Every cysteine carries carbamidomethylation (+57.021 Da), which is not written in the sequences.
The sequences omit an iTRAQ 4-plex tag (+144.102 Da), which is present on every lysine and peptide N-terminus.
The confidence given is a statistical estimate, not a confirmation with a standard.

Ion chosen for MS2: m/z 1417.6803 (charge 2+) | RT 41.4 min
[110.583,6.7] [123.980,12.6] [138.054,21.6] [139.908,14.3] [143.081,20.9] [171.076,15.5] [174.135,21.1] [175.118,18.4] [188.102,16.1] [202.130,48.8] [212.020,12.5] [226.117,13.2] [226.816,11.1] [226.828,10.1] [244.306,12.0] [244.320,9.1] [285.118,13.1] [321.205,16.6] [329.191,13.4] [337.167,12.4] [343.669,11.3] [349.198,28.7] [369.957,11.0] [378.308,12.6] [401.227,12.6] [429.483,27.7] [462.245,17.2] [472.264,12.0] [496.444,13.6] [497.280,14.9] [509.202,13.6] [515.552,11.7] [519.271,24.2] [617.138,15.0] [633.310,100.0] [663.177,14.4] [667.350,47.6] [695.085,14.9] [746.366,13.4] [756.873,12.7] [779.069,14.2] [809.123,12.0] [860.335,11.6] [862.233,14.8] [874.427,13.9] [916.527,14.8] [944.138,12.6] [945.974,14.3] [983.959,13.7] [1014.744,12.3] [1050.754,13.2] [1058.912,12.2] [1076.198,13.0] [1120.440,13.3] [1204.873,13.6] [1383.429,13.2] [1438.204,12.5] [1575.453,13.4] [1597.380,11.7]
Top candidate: GFP(ox)GNP(ox)GAP(ox)GSP(ox)GPAGQQGAIGSP(ox)GPAGPR (unlikely)
Neutral mass: 2833.346 Da
Annotated peaks:
y1: 175.118
y3: 329.191
y5: 497.280
y7: 667.350
b1: 202.130
b2: 349.198
b3: 462.245
b4: 519.271
b5: 633.310
b6: 746.366
a1: 174.135
a2: 321.205
int GPA: 226.117
int P(ox)GN: 285.118

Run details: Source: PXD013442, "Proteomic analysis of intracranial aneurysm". In terms of species, the sample is from Homo sapiens. Conditions of this sample: material: brain vessel tissue; groups in itraq mix: control and three intracranial aneurysm subgroups (pooled). Cleaved with trypsin. MS/MS on LTQ Orbitrap, fragmentation by HCD.